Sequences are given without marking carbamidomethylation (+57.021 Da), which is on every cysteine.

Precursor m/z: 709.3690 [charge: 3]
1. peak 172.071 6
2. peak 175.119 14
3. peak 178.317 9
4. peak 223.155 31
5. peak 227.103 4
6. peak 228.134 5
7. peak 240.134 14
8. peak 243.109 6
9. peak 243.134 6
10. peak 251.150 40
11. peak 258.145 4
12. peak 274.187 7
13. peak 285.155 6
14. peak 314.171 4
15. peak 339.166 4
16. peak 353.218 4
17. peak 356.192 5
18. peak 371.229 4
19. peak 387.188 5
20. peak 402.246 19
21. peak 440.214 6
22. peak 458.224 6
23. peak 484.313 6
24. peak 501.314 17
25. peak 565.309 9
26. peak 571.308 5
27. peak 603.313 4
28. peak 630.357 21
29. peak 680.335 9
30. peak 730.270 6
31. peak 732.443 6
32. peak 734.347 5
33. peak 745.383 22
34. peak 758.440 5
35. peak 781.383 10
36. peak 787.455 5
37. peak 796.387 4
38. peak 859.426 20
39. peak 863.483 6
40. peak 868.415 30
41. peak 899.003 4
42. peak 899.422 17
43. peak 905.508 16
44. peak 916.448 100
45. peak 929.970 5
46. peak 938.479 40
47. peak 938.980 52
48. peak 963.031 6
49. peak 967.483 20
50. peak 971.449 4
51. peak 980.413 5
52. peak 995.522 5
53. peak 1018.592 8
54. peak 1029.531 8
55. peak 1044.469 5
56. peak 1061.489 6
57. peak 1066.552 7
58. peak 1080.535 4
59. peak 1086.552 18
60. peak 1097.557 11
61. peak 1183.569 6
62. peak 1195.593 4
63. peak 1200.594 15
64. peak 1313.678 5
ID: GSLEALNGALNGLGNDEVQVR
Conf.: confident
PTMs: none; Elemental formula: C88H148N28O33; Precursor error: +4.1 ppm; Cleavages seen: 16 of 20; Order not fixed by the main ion series: G1-L3, N7-A9
Peaks accounted for:
1. peak 172.071 6 internal NG
2. peak 175.119 14 y1+
3. peak 178.317 9 ?
4. peak 223.155 31 ?
5. peak 227.103 4 ?
6. peak 228.134 5 internal LN
7. peak 240.134 14 b3-H2O+
8. peak 243.109 6 internal NGA
9. peak 243.134 6 internal LE
10. peak 251.150 40 ?
11. peak 258.145 4 b3+
12. peak 274.187 7 y2+
13. peak 285.155 6 internal LNG
14. peak 314.171 4 internal LEA
15. peak 339.166 4 ?
16. peak 353.218 4 ?
17. peak 356.192 5 internal ALNG
18. peak 371.229 4 ?
19. peak 387.188 5 b4+
20. peak 402.246 19 y3+
21. peak 440.214 6 b5-H2O+
22. peak 458.224 6 b5+
23. peak 484.313 6 ?
24. peak 501.314 17 y4+
25. peak 565.309 9 ?
26. peak 571.308 5 b6+
27. peak 603.313 4 ?
28. peak 630.357 21 y5+
29. peak 680.335 9 ?
30. peak 730.270 6 ?
31. peak 732.443 6 ?
32. peak 734.347 5 ?
33. peak 745.383 22 y6+
34. peak 758.440 5 ?
35. peak 781.383 10 ?
36. peak 787.455 5 ?
37. peak 796.387 4 b9-NH3+
38. peak 859.426 20 y7+
39. peak 863.483 6 ?
40. peak 868.415 30 ?
41. peak 899.003 4 ?
42. peak 899.422 17 y8-NH3+
43. peak 905.508 16 ?
44. peak 916.448 100 y8+
45. peak 929.970 5 ?
46. peak 938.479 40 ?
47. peak 938.980 52 ?
48. peak 963.031 6 ?
49. peak 967.483 20 ?
50. peak 971.449 4 ?
51. peak 980.413 5 ?
52. peak 995.522 5 ?
53. peak 1018.592 8 ?
54. peak 1029.531 8 y9+
55. peak 1044.469 5 ?
56. peak 1061.489 6 ?
57. peak 1066.552 7 ?
58. peak 1080.535 4 b12-NH3+
59. peak 1086.552 18 y10+
60. peak 1097.557 11 b12+
61. peak 1183.569 6 y11-NH3+
62. peak 1195.593 4 ?
63. peak 1200.594 15 y11+
64. peak 1313.678 5 y12+

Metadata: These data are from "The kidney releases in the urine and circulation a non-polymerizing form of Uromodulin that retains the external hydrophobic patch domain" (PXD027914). Sample conditions: organism: Homo sapiens; method: Orbitrap Fusion Lumos, trypsin digest, EThcD. Cleaved with trypsin. Fragmentation: HCD.